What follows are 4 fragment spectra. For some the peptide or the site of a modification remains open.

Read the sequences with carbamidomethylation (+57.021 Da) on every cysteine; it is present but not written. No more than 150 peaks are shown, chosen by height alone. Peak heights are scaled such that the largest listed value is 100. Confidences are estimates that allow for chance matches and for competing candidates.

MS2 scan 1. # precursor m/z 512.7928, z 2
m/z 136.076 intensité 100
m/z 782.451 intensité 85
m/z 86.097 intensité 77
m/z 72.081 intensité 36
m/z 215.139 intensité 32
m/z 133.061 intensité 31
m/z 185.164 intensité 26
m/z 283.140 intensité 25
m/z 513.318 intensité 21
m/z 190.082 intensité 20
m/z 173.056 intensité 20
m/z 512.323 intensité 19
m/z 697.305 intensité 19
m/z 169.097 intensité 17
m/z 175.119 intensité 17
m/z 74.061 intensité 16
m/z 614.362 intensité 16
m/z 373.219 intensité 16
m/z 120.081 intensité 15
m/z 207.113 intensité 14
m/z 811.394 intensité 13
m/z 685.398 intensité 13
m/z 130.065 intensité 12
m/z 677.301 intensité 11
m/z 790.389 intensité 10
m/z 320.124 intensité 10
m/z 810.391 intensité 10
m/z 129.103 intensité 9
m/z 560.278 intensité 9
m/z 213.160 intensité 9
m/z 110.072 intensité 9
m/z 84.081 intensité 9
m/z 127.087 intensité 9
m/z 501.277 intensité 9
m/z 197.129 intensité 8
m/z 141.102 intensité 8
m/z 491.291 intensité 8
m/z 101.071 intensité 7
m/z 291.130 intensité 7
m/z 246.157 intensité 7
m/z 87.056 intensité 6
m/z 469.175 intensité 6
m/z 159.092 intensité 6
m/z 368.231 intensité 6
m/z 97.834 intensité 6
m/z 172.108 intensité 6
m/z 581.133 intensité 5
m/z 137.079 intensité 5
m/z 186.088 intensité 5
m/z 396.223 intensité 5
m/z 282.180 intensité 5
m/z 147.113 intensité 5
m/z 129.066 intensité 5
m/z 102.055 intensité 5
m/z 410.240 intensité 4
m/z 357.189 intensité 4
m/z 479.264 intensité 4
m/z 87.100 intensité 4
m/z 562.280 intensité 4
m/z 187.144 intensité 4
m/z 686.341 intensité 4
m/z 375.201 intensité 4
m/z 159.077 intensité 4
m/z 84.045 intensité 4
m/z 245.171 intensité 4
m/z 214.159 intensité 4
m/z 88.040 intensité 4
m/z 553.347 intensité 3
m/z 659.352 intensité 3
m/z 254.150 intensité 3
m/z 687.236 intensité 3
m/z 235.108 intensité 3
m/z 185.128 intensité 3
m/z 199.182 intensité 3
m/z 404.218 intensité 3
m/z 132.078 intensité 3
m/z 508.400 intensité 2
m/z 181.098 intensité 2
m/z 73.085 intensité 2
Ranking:
  EIPALQPTR, 0.90
Matched intensity: 32% | From protein: Methionine import ATP-binding protein MetN 2 (metN2, Q9HT70) | Precursor neutral mass: 1023.571 Da
Peak identities:
| m/z | ion |
|---|---|
| 74.061 | imm(T) |
| 84.045 | imm(E-H2O) |
| 86.097 | imm(L/I) |
| 87.100 | imm(L/I) 13C |
| 101.071 | imm(Q) |
| 102.055 | a1 |
| 175.119 | y1 |
| 215.139 | a2 |
| 282.180 | internal IPA |
| 373.219 | y3 |
| 410.240 | internal PALQ |
| 501.277 | y4 |
| 614.362 | y5 |
| 685.398 | y6 |
| 782.451 | y7 |

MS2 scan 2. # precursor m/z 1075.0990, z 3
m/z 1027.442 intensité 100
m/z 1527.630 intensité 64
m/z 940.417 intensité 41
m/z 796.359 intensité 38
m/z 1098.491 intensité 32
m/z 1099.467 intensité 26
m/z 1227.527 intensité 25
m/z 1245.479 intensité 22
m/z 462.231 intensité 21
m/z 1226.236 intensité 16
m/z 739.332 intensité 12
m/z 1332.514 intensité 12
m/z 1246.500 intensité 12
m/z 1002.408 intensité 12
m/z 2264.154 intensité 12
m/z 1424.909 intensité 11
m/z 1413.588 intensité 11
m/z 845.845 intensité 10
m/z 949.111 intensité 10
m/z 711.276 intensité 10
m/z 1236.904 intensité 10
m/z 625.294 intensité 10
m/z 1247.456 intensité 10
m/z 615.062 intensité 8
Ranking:
  GGSGGSHGGGSGFGGESGGSYGGGEEASGSGGGYGGGSGK, 0.90
Matched intensity: 79% | From protein: Keratin, type I cytoskeletal 9 (KRT9, P35527) | Precursor neutral mass: 3222.275 Da
Peak identities:
| m/z | ion |
|---|---|
| 462.231 | y6 |
| 625.294 | y7 |
| 711.276 | b10 |
| 739.332 | y9 |
| 796.359 | y10 |
| 845.845 | y20++ |
| 940.417 | y12 |
| 1002.408 | b13 |
| 1027.442 | y13 |
| 1098.491 | y14 |
| 1227.527 | y15 |
| 1245.479 | b16 |
| 1332.514 | b17 |
| 1413.588 | y17 |
| 1527.630 | y19 |

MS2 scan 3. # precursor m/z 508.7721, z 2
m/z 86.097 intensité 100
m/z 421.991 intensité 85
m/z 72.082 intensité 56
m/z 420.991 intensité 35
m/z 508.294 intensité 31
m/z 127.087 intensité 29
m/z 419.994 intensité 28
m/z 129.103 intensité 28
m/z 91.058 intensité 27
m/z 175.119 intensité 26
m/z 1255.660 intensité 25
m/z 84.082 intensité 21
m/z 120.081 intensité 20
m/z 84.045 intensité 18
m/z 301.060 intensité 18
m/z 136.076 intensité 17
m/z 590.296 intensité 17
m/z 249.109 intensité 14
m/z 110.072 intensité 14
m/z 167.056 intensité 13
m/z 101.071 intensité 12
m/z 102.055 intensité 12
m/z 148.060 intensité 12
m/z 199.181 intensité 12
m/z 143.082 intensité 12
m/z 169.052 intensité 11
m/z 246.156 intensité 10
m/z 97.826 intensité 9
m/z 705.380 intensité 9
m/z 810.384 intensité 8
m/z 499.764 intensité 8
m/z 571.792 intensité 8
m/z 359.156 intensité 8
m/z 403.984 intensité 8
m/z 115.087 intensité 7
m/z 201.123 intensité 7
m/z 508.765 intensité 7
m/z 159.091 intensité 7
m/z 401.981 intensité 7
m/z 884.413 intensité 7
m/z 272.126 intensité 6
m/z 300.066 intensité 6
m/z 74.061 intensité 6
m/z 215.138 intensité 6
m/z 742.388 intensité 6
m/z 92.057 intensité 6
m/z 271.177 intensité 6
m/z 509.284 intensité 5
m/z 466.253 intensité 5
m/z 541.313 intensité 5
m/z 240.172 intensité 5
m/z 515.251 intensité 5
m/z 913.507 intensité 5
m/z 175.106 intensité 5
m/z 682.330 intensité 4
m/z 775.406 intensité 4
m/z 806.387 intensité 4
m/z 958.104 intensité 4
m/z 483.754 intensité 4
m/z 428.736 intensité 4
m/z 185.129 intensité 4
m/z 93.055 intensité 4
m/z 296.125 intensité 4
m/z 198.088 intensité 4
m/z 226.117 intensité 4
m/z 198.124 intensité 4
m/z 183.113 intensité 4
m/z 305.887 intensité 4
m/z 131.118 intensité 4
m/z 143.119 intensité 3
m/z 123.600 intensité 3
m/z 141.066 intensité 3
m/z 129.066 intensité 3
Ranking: none found
Precursor neutral mass: 1015.530 Da

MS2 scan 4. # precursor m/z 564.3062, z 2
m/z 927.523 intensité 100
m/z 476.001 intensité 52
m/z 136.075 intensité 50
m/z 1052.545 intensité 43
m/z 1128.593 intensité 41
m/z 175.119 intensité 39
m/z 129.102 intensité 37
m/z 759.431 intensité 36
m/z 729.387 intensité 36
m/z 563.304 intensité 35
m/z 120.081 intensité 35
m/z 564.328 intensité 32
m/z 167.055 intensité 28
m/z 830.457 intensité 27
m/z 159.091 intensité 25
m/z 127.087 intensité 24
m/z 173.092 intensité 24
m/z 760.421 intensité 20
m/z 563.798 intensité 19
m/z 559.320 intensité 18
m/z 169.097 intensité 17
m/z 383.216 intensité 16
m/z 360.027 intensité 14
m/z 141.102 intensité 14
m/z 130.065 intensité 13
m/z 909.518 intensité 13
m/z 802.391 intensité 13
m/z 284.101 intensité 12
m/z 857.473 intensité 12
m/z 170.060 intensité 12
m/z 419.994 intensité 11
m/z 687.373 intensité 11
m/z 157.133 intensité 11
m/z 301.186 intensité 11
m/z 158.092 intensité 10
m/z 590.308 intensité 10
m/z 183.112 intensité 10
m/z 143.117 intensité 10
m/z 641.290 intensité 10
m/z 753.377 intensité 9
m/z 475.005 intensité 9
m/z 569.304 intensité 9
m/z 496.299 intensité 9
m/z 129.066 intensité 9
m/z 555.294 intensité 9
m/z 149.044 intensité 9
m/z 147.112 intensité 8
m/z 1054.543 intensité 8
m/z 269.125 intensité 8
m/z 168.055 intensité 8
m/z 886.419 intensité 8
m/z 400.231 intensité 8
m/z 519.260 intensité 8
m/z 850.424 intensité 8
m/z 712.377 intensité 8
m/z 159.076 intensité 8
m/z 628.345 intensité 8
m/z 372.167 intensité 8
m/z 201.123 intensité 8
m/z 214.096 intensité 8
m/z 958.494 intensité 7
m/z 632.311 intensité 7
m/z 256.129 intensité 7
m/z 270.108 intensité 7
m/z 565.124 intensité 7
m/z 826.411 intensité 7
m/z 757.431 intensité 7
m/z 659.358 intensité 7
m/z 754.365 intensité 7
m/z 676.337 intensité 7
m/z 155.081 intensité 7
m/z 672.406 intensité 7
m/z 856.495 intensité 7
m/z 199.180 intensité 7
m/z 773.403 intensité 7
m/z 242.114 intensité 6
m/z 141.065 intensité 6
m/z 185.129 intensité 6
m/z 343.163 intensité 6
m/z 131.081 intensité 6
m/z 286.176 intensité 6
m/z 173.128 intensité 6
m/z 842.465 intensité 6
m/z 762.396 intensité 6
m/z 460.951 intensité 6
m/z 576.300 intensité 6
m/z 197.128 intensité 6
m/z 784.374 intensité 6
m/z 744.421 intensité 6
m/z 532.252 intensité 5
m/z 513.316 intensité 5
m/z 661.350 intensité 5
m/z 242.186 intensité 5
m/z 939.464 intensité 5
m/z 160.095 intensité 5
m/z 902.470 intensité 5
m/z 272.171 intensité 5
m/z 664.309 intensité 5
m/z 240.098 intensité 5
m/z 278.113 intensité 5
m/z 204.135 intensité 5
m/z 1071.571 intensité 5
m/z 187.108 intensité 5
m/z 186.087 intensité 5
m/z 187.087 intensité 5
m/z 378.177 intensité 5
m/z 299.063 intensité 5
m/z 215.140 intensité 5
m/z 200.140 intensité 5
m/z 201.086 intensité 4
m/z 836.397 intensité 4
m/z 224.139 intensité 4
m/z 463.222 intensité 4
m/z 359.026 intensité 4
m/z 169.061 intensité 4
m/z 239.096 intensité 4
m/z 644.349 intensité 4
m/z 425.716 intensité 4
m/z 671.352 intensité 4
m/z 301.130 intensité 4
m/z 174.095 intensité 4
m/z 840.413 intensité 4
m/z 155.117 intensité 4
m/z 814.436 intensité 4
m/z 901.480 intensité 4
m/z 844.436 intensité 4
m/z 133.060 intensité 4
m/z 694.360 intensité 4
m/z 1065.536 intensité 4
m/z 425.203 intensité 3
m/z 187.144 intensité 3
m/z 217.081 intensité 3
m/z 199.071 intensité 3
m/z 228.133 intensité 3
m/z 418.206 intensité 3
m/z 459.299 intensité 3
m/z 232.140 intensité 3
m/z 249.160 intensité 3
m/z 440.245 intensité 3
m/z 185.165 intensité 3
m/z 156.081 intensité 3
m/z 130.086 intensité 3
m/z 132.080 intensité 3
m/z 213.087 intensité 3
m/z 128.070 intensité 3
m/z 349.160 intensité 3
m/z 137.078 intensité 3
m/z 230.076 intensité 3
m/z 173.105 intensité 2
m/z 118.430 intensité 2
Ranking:
  AEPASLAALER, 0.85
  another sequence or form, 0.15
Matched intensity: 20% | Precursor neutral mass: 1126.598 Da
Peak identities:
| m/z | ion |
|---|---|
| 158.092 | y1-NH3 |
| 173.092 | a2 |
| 174.095 | a2 13C |
| 175.119 | y1 |
| 201.086 | b2 |
| 256.129 | internal PAS |
| 555.294 | prec-H2O++ |
| 559.320 | y5 |
| 569.304 | b6 |
| 672.406 | y6 |
| 759.431 | y7 |
| 830.457 | y8 |
| 909.518 | y9-H2O |
| 927.523 | y9 |

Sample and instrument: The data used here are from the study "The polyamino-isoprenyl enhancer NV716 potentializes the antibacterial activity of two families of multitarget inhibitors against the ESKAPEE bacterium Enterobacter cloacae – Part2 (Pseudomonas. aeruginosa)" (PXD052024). The sample analysed here came from Pseudomonas aeruginosa BWHPSA046. For digestion, trypsin was used. Source instrument: Q Exactive Plus. The peak lists were processed by MaxQuant, which moves fragments of known charge to their 1+ m/z.